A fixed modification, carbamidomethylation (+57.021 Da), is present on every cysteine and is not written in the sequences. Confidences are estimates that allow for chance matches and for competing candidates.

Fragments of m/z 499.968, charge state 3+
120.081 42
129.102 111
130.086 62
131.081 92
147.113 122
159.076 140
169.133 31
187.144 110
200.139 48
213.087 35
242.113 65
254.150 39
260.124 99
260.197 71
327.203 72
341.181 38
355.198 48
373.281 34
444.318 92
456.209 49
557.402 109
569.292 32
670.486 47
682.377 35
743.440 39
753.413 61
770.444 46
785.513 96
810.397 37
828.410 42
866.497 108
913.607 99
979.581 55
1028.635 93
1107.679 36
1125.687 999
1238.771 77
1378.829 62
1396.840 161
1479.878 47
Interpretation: TGTIPDKDILALIK
P(correct): 99%
Runners-up: none
Mods: none
Formula: C68H120N16O21
Theoretical neutral mass: 1496.8814 Da
Matched intensity: 84%
Backbone bonds with an ion: 13 of 13
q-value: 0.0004
Measured neutral mass: 1496.882 Da
Assigned peaks: 147.113 y1 | 260.197 y2 | 373.281 y3 | 187.144 y3 2+ | 444.318 y4 | 557.402 y5 | 670.486 y6 | 785.513 y7 | 913.607 y8 | 1028.635 y9 | 1125.687 y10 | 1238.771 y11 | 1396.840 y13 | 159.076 b2 | 260.124 b3 | 828.410 b8 | 129.102 y1-H2O | 130.086 y1-NH3 | 1107.679 y10-H2O | 1378.829 y13-H2O | 242.113 b3-H2O | 355.198 b4-H2O | 810.397 b8-H2O | 131.081 a2 | 213.087 PD internal | 341.181 PDK internal | 456.209 PDKD internal | 569.292 PDKDI internal | 682.377 PDKDIL internal

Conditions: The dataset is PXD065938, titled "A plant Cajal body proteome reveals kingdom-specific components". Origin (species): Nicotiana benthamiana. Sample details: material: leaf nuclear fractions and isolated Cajal bodies; extract: fluorescence-activated sorted nuclei and particles, crosslink reversed; method: label-free, Orbitrap Exploris 480, top20 HCD; pooled peak list. For digestion, trypsin was used. Fragments with a clear isotope pattern were recalculated as singly charged ions.